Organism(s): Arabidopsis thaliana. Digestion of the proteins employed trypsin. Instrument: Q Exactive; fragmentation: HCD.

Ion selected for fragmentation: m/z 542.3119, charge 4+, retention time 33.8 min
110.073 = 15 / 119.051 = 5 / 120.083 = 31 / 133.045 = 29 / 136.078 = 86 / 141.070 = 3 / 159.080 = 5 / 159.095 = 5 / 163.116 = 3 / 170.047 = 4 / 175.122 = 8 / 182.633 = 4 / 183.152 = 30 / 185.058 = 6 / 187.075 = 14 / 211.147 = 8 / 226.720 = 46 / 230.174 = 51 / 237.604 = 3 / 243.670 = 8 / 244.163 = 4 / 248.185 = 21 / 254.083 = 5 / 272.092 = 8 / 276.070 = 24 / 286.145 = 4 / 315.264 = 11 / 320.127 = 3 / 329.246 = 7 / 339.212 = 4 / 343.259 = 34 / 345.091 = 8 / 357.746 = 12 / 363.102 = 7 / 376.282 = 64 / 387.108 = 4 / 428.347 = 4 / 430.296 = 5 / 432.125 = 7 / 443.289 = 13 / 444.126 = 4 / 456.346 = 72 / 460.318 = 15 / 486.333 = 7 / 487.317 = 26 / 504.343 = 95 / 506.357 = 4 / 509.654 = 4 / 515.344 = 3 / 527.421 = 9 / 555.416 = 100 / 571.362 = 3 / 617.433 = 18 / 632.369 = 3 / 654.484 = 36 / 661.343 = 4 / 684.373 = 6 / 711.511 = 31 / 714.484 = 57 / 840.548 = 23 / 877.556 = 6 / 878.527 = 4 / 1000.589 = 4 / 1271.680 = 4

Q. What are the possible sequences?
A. (tmt)-IIVVGEC(cam)DSSYPIQK(tmt) 0.99

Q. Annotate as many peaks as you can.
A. 133.045 [imm. C(cam)], 136.078 [imm. Y], 159.080 [GE-CO internal], 183.152 [PI-CO internal], 187.075 [GE internal], 211.147 [PI internal], 230.174 [cleaved tag], 244.163 [y2-NH3++], 276.070 [C(cam)D internal], 286.145 [VGE internal], 315.264 [a1], 339.212 [PIQ internal], 343.259 [b1], 345.091 [C(cam)DS-H2O internal], 357.746 [y4++], 363.102 [C(cam)DS internal], 376.282 [y1], 428.347 [a2], 456.346 [b2], 486.333 [y2-H2O], 487.317 [y2-NH3], 504.343 [y2], 527.421 [a3], 555.416 [b3], 617.433 [y3], 654.484 [b4], 711.511 [b5], 714.484 [y4], 840.548 [b6], 877.556 [y5], 1000.589 [b7], 1271.680 [b10-H2O]

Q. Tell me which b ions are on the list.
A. b1, b2, b3, b4, b5, b6 and b7.

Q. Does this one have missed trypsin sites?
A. Zero missed sites.

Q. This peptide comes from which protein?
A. Asparagine--tRNA ligase, chloroplastic/mitochondrial (SYNO, O48593), residues 189 to 203; the same sequence is also encoded elsewhere (other genes: 4).